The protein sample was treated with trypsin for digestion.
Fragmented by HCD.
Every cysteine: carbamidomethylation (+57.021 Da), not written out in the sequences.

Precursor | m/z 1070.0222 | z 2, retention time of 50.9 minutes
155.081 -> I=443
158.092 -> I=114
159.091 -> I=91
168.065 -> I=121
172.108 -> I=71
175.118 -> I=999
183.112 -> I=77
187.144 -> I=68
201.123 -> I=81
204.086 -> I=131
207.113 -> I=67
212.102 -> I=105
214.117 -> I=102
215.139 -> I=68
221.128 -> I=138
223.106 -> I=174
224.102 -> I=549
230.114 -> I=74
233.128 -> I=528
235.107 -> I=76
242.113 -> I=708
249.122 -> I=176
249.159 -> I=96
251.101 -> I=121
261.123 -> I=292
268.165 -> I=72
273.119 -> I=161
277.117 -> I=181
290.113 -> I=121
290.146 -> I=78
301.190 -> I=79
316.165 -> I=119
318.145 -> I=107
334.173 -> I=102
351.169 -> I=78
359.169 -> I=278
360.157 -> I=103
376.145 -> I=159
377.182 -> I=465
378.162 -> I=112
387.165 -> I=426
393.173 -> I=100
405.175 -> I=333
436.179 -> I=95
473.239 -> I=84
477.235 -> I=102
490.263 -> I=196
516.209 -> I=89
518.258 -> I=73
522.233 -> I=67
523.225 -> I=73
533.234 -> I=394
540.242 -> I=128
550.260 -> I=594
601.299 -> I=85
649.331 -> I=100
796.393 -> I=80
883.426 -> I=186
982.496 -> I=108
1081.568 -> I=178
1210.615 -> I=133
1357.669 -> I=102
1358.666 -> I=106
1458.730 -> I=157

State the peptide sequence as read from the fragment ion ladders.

Precursor m/z = 1070.0222, charge = 2+, neutral mass = 2138.030 Da.

For the y series, read from the C-terminus and start from water plus a proton (19.018):
y1 175.118: +156.100 = R
y2 290.146: +115.028 = D
y4 550.260: +260.114 = a gap that may be L/I + M(+15.99), or P + Y (this step gives no order)
y5 649.331: +99.071 = V
y6 796.393: +147.062 = F
y7 883.426: +87.033 = S
y8 982.496: +99.070 = V
y9 1081.568: +99.072 = V
y10 1210.615: +129.047 = E
y11 1357.669: +147.054 = F
y12 1458.730: +101.061 = T
Subtracting the last y ion from MH+: 680.31 = residues not identified by this step

Beginning at a proton (1.007), read the b ions from the N-terminus:
b2 261.123: +260.116 = a gap that may be L/I + M(+15.99), or P + Y (this step gives no order)
b3 318.145: +57.022 = G
b4 405.175: +87.030 = S

From b 405.175, y 1458.730 and the neutral mass: 276.14 = a gap that may be L/I + Y (this step gives no order)

These steps get as far as [gap 260.116]GS[gap 276.14]TFEVVSFV[gap 260.114]DR, leaving the gaps open.

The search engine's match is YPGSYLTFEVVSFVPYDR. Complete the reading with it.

260.116: YP, 260.116 by calculation
276.14: YL, 276.147 by calculation
260.114: PY, 260.116 by calculation
Whole peptide: calculated 2138.036 Da, measured 2138.030.

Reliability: 99%
Peak labels: 155.081 [internal-PG], 158.092 [y1-NH3], 175.118 [y1], 187.144 [internal-LT-CO], 207.113 [internal-SF-CO], 215.139 [internal-LT], 221.128 [internal-TF-CO], 223.106 [internal-SY-CO], 224.102 [internal-PGS-H2O], 233.128 [a2], 235.107 [internal-SF], 242.113 [internal-PGS], 249.122 [internal-TF], 251.101 [internal-SY], 261.123 [b2], 273.119 [y2-NH3], 277.117 [internal-FE], 290.146 [y2], 316.165 [internal-VSF-H2O], 318.145 [b3], 334.173 [internal-VSF], 360.157 [internal-TFE-H2O], 377.182 [a4], 378.162 [internal-TFE], 387.165 [b4-H2O], 405.175 [b4], 436.179 [y3-NH3], 477.235 [internal-TFEV], 518.258 [internal-PGSYL], 533.234 [y4-NH3], 550.260 [y4], 649.331 [y5], 796.393 [y6], 883.426 [y7], 982.496 [y8], 1081.568 [y9], 1210.615 [y10], 1357.669 [y11], 1358.666 [y11 isotope], 1458.730 [y12]